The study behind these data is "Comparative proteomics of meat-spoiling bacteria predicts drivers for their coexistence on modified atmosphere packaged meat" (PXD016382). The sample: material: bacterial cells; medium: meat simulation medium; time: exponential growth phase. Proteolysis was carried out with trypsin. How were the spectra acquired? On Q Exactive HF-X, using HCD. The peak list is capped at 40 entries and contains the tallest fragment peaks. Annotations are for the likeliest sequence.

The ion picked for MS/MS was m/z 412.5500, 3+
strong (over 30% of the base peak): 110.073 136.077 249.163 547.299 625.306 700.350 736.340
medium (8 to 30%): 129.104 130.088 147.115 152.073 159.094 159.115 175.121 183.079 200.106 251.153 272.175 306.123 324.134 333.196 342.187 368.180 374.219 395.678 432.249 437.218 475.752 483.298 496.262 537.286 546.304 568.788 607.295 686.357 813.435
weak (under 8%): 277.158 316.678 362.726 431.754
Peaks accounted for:
y(1): 175.121
y(3): 374.219
y(4): 537.286
y(5): 700.350
y(6): 813.435
y(7)++: 475.752
y(9)++: 568.788
a(2): 129.104
int(GEH-H2O): 306.123
int(GEH): 324.134
int(GEHL): 437.218
imm H: 110.073
imm Y: 136.077
Putative peptide: VGEHLYYQAR, probability 0.99
Modified residues: none | Elemental formula: C56H82N16O16 | Bond coverage: 7 of 9 | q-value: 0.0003 | Measured neutral mass: 1234.628 Da | Stretches of unproven order: G2-E3, Q8-A9